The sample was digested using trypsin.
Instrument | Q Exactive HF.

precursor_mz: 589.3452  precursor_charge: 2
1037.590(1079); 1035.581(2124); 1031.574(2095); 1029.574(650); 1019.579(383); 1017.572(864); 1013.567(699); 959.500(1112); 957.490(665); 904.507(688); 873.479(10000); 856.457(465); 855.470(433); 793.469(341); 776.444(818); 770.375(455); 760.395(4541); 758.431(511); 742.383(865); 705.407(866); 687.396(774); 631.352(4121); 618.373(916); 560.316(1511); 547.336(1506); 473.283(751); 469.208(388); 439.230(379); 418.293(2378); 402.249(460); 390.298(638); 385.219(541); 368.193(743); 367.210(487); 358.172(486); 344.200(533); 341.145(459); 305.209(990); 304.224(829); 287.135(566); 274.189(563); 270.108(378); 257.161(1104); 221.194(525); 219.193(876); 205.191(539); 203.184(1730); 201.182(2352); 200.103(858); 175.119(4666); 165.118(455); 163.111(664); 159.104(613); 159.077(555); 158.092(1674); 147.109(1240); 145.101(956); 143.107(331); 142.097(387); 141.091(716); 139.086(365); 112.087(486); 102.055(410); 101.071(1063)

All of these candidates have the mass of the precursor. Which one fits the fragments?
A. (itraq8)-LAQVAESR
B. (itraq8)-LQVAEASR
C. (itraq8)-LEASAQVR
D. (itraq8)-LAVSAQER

Answer C: (itraq8)-LEASAQVR.

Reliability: 99%
Annotation: {"175.119": "y1", "274.189": "y2", "402.249": "y3", "473.283": "y4", "560.316": "y5", "631.352": "y6", "760.395": "y7", "418.293": "b1", "547.336": "b2", "618.373": "b3", "705.407": "b4", "776.444": "b5", "904.507": "b6", "158.092": "y1-NH3", "257.161": "y2-NH3", "385.219": "y3-NH3", "742.383": "y7-H2O", "687.396": "b4-H2O", "758.431": "b5-H2O", "390.298": "a1", "159.077": "int(AS)", "200.103": "int(AQ)", "287.135": "int(SAQ)", "358.172": "int(ASAQ)", "101.071": "immonium Q", "102.055": "immonium E", "112.087": "immonium R-NH3"}